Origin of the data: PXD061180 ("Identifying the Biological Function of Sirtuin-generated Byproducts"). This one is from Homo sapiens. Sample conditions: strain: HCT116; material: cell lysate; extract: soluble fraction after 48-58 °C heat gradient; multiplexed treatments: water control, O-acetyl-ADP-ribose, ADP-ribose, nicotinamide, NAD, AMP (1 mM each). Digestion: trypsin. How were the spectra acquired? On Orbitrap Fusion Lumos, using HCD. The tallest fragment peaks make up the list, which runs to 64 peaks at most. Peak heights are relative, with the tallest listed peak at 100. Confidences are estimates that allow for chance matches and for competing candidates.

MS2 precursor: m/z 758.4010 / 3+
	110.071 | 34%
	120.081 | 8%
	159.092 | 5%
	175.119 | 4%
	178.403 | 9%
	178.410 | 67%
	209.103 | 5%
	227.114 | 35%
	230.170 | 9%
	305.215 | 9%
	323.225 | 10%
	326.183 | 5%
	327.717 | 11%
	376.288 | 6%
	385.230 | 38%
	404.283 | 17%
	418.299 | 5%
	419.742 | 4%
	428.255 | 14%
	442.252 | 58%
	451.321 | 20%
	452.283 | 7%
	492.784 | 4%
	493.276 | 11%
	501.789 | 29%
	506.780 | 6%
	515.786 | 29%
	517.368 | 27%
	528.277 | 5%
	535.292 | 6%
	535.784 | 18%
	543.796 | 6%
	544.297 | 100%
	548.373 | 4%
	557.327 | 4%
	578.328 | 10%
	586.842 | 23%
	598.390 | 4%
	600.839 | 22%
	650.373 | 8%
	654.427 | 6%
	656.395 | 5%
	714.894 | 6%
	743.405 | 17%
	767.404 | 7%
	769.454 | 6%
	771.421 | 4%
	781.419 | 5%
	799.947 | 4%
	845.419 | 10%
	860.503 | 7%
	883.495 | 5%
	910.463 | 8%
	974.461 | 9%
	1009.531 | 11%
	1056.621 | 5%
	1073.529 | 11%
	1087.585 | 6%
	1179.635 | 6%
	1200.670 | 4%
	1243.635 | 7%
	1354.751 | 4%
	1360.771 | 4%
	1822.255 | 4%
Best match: (tmtpro)-VIHDNFGIVEGLM(ox)TTVHA 99%
Modified residues: a TMTpro tag on the N-terminus and oxidation on M13; Theoretical neutral mass: 2272.1846 Da; Bond coverage: 15 of 17; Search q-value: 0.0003; Protein match: Glyceraldehyde-3-phosphate dehydrogenase (GAPDH, P04406); Location: 163-180; Protein's organism: Homo sapiens; Observed mass: 2272.181 Da
Identified fragments:
	110.071 | 34% "imm H"
	120.081 | 8% "imm F"
	159.092 | 5% "none"
	175.119 | 4% "none"
	178.403 | 9% "none"
	178.410 | 67% "none"
	209.103 | 5% "y2-H2O"
	227.114 | 35% "y2"
	230.170 | 9% "none"
	305.215 | 9% "whole tag"
	323.225 | 10% "none"
	326.183 | 5% "y3"
	327.717 | 11% "b3²⁺"
	376.288 | 6% "a1"
	385.230 | 38% "b4²⁺"
	404.283 | 17% "b1"
	418.299 | 5% "none"
	419.742 | 4% "none"
	428.255 | 14% "none"
	442.252 | 58% "b5²⁺"
	451.321 | 20% "none"
	452.283 | 7% "none"
	492.784 | 4% "none"
	493.276 | 11% "none"
	501.789 | 29% "none"
	506.780 | 6% "b6-H2O²⁺"
	515.786 | 29% "b6²⁺"
	517.368 | 27% "b2"
	528.277 | 5% "y5"
	535.292 | 6% "b7-H2O²⁺"
	535.784 | 18% "b7-NH3²⁺"
	543.796 | 6% "none"
	544.297 | 100% "b7²⁺"
	548.373 | 4% "none"
	557.327 | 4% "none"
	578.328 | 10% "none"
	586.842 | 23% "none"
	598.390 | 4% "none"
	600.839 | 22% "b8²⁺"
	650.373 | 8% "b9²⁺"
	654.427 | 6% "b3"
	656.395 | 5% "none"
	714.894 | 6% "b10²⁺"
	743.405 | 17% "b11²⁺"
	767.404 | 7% "none"
	769.454 | 6% "b4"
	771.421 | 4% "none"
	781.419 | 5% "y8-CH4SO"
	799.947 | 4% "b12²⁺"
	845.419 | 10% "y8"
	860.503 | 7% "none"
	883.495 | 5% "b5"
	910.463 | 8% "y9-CH4SO"
	974.461 | 9% "y9"
	1009.531 | 11% "y10-CH4SO"
	1056.621 | 5% "none"
	1073.529 | 11% "y10"
	1087.585 | 6% "b7"
	1179.635 | 6% "y12-CH4SO"
	1200.670 | 4% "b8"
	1243.635 | 7% "y12"
	1354.751 | 4% "none"
	1360.771 | 4% "none"
	1822.255 | 4% "none"